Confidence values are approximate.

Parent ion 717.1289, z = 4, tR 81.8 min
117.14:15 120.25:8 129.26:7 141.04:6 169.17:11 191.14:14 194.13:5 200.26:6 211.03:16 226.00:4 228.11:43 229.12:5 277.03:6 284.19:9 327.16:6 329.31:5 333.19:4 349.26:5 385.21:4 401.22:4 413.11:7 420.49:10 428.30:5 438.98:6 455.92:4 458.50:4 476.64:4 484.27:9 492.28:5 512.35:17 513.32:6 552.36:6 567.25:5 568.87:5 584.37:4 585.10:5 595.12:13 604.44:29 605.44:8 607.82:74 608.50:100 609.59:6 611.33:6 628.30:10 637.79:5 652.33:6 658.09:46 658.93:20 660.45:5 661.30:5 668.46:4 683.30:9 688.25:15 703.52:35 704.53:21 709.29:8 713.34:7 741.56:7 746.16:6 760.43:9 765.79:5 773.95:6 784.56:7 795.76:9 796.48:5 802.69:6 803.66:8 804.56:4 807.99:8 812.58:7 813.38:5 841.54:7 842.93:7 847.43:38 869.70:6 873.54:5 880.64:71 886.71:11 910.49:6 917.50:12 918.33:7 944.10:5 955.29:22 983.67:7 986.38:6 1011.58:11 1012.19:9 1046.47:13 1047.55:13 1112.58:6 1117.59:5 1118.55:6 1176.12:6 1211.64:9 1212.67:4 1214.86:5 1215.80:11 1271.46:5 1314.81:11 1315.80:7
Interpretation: VQVTSDDVIHSWAIPSFGGKIDAIPGR, high
Modifications: none
Chemical formula: C129H201N35O39
Calculated monoisotopic mass: 2864.4821 Da
Mass error: +1.5 ppm
Share of listed intensity explained: 23%
Residues whose order the peaks leave open: V1-Q2, D6-V8, W12-I14, P15-F17, G18-I21, D22-I24, P25-R27
Interpreted peaks: {"y13(2+)": 658.09, "b2": 228.11, "y24(3+)": 847.43, "y18(2+)": 955.29, "b2-17": 211.03, "y13": 1314.81, "y17(2+)": 886.71, "y19(2+)": 1011.58, "y6": 628.30, "y16(2+)": 842.93, "y13 13C": 1315.80, "y10": 983.67, "y11-18": 1112.58, "y6-17": 611.33, "b3": 327.16, "y22(2+)": 1176.12, "y3": 329.31, "b4": 428.30}

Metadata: The sample was obtained from Methylorubrum extorquens PA1. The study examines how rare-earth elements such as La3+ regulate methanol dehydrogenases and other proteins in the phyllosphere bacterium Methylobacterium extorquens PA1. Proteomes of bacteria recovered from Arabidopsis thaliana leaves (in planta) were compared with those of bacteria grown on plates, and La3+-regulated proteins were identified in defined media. Sample details: strain: PA1; material: bacterial cells. Peptides were generated by digestion with trypsin. Mass spectrometer Orbitrap Fusion, fragmentation HCD. Fragment masses are of low resolution, good to about 0.5 m/z.